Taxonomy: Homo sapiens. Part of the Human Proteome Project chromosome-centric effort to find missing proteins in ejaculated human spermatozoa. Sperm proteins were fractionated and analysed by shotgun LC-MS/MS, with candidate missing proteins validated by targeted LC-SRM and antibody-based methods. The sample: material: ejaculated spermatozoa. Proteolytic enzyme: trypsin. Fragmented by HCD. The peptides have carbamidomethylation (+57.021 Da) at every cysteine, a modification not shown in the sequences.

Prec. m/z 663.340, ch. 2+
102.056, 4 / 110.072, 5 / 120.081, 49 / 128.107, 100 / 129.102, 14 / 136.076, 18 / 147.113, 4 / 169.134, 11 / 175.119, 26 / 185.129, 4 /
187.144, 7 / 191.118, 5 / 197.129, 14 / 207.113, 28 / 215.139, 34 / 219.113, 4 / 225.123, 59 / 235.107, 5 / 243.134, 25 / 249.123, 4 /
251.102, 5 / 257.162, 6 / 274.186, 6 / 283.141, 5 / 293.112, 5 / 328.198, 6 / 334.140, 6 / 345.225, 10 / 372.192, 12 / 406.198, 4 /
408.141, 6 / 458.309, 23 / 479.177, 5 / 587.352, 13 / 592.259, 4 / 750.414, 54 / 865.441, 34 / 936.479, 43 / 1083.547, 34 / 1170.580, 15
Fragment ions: 102.056 = imm. E, 120.081 = imm. F, 128.107 = a_1, 136.076 = imm. Y, 175.119 = y_1, 185.129 = internal-LA, 191.118 = internal-FA-CO, 207.113 = internal-SF-CO, 215.139 = a_2, 219.113 = internal-FA, 225.123 = b_2-H2O, 235.107 = internal-SF, 243.134 = b_2, 257.162 = y_2-NH3, 274.186 = y_2, 293.112 = internal-YE, 328.198 = y_3-NH3, 334.140 = internal-FAD, 345.225 = y_3, 372.192 = b_3-H2O, 406.198 = internal-YEL, 408.141 = internal-DYE, 458.309 = y_4, 479.177 = internal-ADYE, 587.352 = y_5, 750.414 = y_6, 865.441 = y_7, 936.479 = y_8, 1083.547 = y_9, 1170.580 = y_10
Match: [+42.0106]-LSFADYELAVR
Probability: 99%
Chemical formula: C61H92N14O19
Calculated monoisotopic mass: 1324.6663 Da
Bond coverage: 10 of 10
Protein: Calaxin (CLXN, Q9HAE3)
Protein's organism: Homo sapiens
Measured neutral mass: 1324.665 Da